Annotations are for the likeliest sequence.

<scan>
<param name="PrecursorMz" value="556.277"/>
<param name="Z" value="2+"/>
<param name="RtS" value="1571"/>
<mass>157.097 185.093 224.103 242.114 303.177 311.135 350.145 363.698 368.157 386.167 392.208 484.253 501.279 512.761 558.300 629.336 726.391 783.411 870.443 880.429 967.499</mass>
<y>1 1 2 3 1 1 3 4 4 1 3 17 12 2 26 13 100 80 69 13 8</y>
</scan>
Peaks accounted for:
y3	303.177
y5	501.279
y6	558.300
y7	629.336
y8	726.391
y8(2+)	363.698
y9	783.411
y9(2+)	392.208
y10	870.443
y11	967.499
y11(2+)	484.253
y12(2+)	512.761
b3	242.114
b5	386.167
b3-H2O	224.103
b4-H2O	311.135
b5-H2O	368.157
int. PS-CO	157.097
int. PS	185.093
Match: SGPSGPAGPTGAR (0.99)
Molecular formula: C45H74N16O17
Calculated mass: 1110.5418 Da

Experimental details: The sample was obtained from Homo sapiens. The study asks whether the tumor extracellular matrix directly educates tumor-associated macrophage phenotypes in ovarian cancer omental metastasis. Patient metastatic tissues were decellularized, and their ECM composition was profiled by ECM-focused proteomics; these profiles were grouped into ECM composition groups and related to disease score and immune cell counts. Monocytes were then cultured on the decellularized tissues. Experimental condition: clinical group: ovarian cancer metastasis; extract: ECM enrichment, urea solubilization, trypsin digest. Digestion protease: trypsin. Tandem mass spectra were obtained on Q Exactive.